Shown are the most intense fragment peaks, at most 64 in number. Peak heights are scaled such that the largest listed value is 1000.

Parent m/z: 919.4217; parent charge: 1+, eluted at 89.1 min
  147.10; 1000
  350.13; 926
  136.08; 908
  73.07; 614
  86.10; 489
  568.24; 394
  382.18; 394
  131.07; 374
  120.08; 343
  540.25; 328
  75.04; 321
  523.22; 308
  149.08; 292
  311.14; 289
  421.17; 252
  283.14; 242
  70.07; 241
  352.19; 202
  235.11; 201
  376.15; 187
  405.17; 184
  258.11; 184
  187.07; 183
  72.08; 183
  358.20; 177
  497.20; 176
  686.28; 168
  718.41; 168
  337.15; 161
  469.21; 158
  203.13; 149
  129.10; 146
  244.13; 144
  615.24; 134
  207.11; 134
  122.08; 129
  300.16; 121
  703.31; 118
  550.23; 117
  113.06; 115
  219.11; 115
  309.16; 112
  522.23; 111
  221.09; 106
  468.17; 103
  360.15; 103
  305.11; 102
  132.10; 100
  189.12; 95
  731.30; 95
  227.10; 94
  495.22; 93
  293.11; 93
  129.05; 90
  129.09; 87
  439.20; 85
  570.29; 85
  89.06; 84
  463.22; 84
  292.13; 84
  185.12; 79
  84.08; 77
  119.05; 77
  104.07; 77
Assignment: GEYFAYGL
Conf.: high, 99%
Error: +2.3 ppm; Protein: Prolyl endopeptidase (PREP, P48147); Position in protein: 136-143; Measured neutral mass: 918.414 Da
Fragment assignments:
m/z 86.10: L/I immonium
m/z 120.08: F immonium
m/z 132.10: y1
m/z 136.08: Y immonium
m/z 187.07: b2
m/z 189.12: y2
m/z 292.13: AYG internal
m/z 350.13: b3
m/z 352.19: y3
m/z 382.18: YFA internal
m/z 439.20: FAYG internal
m/z 469.21: a4
m/z 497.20: b4
m/z 540.25: a5
m/z 550.23: b5-H2O
m/z 568.24: b5
m/z 570.29: y5
m/z 703.31: a6
m/z 731.30: b6

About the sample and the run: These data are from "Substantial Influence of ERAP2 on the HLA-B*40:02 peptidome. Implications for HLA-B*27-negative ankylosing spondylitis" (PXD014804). Species of origin: Homo sapiens. Conditions of this sample: strain: HMy2.C1R transfected with HLA-B*40:02; material: B lymphoblastoid cells; extract: HLA class I-bound peptides (W6/32 immunoaffinity, acid elution). Proteolytic digestion was not part of the sample preparation. Run on Q Exactive, fragmented with HCD.